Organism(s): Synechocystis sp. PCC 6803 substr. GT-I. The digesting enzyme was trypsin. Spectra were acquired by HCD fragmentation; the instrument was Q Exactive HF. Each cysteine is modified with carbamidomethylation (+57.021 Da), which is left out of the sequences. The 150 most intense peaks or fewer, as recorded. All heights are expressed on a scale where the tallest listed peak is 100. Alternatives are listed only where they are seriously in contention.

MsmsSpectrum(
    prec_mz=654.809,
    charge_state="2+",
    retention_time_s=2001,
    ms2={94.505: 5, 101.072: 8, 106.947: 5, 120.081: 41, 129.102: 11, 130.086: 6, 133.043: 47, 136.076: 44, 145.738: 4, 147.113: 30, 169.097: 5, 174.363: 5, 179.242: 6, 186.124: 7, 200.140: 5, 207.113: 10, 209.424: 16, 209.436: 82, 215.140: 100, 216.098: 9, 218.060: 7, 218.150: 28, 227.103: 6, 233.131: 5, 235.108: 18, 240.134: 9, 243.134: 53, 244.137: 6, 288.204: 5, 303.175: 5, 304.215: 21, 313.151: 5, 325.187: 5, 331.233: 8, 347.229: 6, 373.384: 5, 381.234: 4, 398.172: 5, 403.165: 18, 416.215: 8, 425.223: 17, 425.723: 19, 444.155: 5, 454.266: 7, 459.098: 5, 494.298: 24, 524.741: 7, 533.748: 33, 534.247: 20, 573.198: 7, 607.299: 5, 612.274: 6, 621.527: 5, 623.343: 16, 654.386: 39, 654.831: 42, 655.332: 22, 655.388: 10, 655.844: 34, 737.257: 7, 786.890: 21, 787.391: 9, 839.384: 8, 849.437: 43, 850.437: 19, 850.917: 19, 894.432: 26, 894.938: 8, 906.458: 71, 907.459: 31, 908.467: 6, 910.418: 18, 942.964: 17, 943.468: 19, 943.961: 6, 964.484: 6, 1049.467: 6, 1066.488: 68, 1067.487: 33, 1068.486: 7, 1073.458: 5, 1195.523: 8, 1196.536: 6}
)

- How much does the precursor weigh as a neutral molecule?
  It comes to 1307.603 Da, via (m/z − 1.00728) × 2.

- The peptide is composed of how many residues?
  Number of residues: 11.

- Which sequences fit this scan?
  IECGPEEYIAK (prob. 99%)

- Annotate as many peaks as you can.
  m/z 147.113: y1+
m/z 218.150: y2+
m/z 331.233: y3+
m/z 494.298: y4+
m/z 623.343: y5+
m/z 849.437: y7+
m/z 425.223: y7++
m/z 906.458: y8+
m/z 1066.488: y9+
m/z 533.748: y9++
m/z 1195.523: y10+
m/z 243.134: b2+
m/z 403.165: b3+
m/z 129.102: y1-H2O+
m/z 130.086: y1-NH3+
m/z 200.140: y2-H2O+
m/z 416.215: y7-H2O++
m/z 1049.467: y9-NH3+
m/z 524.741: y9-H2O++
m/z 1073.458: b9-H2O+
m/z 215.140: a2+
m/z 218.060: int(CG)
m/z 227.103: int(PE)
m/z 444.155: int(ECGP)
m/z 133.043: immonium C(cam)
m/z 136.076: immonium Y
m/z 244.137: b2+ 13C
m/z 534.247: y9++ 13C
m/z 850.437: y7+ 13C
m/z 907.459: y8+ 13C
m/z 908.467: y8+ 13C2
m/z 1067.487: y9+ 13C
m/z 1068.486: y9+ 13C2
m/z 1196.536: y10+ 13C

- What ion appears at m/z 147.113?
  m/z 147.113 is assigned as y1+, that is, the last residue (K), charge 1+.

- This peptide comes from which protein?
  sucrose-phosphate synthase (sps, Q55440), residues 85 to 95.

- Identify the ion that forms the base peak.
  The signal at m/z 215.140 corresponds to a2+, namely the first 2 residues (IE), charge 1+, minus CO.

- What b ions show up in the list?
  b2 and b3.